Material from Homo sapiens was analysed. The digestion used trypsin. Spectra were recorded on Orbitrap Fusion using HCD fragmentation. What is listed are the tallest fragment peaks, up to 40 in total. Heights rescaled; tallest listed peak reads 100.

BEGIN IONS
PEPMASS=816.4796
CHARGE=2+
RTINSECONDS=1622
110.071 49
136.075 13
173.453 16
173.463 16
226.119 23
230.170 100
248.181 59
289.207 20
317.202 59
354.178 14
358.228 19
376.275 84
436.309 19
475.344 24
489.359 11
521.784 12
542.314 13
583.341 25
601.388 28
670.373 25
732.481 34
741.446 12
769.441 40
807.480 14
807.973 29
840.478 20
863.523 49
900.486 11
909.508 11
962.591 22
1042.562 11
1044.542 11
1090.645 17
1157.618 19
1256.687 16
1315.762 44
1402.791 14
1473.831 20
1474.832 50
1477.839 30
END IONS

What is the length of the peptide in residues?
Peptide length = 11 residues.

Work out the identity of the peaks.
- tag ion, 230.170
- y1, 376.275
- b1, 317.202
- y6, 863.523
- y10, 1315.762
- b5, 769.441
- y5, 732.481
- parent-NH3^2+, 807.973
- b4, 670.373
- y2, 475.344
- int(PQ), 226.119
- y7, 962.591
- a1, 289.207
- b9, 1157.618
- y5-NH3^2+, 358.228
- y8, 1090.645
- b10, 1256.687
- int(PQQ), 354.178
- parent-H2O^2+, 807.480
- b3, 542.314
- a5, 741.446
- b8, 1044.542
- b6, 900.486

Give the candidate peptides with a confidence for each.
(tmt)-SPQQVMGSLVK(tmt), probability 99%

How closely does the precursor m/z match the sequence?
We calculate m/z 816.4814, so the error is -2.2 ppm.